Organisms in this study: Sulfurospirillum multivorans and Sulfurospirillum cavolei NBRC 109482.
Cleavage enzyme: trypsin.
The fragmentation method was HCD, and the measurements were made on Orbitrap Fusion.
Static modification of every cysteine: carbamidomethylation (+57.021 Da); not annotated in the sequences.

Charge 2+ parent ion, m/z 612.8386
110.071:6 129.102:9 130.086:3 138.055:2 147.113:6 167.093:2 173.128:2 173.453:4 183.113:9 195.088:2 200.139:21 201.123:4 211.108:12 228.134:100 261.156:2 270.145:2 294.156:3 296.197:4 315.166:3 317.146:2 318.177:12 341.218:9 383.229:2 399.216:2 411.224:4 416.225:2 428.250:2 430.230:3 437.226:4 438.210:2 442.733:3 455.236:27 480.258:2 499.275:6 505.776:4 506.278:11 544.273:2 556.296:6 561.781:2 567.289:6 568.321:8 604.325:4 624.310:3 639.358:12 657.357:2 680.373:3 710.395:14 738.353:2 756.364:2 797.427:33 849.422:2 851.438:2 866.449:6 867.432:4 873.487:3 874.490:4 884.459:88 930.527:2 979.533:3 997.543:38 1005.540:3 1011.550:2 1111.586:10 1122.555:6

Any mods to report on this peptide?
No, there is none to report.

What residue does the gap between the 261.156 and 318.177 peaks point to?
The gap is 57.021, which matches glycine (G), residue mass 57.021.

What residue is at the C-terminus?
The residue is lysine (K).

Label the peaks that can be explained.
  110.071 H immonium
  129.102 y1-H2O
  130.086 y1-NH3
  147.113 y1
  167.093 internal HG-CO
  173.128 internal IS-CO
  183.113 internal IS-H2O
  195.088 internal HG
  200.139 a2
  201.123 internal IS
  211.108 b2-NH3
  228.134 b2
  261.156 y2
  315.166 internal NIS
  317.146 internal SSAA
  318.177 y3
  341.218 b3
  399.216 y8++
  411.224 b4-NH3
  428.250 b4
  437.226 y4-H2O
  438.210 y4-NH3
  442.733 y9++
  455.236 y4
  499.275 y10++
  556.296 y11++
  568.321 y5
  604.325 p-NH3++
  639.358 y6
  657.357 b7
  710.395 y7
  797.427 y8
  866.449 y9-H2O
  867.432 y9-NH3
  884.459 y9
  979.533 y10-H2O
  997.543 y10
  1111.586 y11

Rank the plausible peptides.
INISSAAIHGNK
Estimated confidence: confident, 99%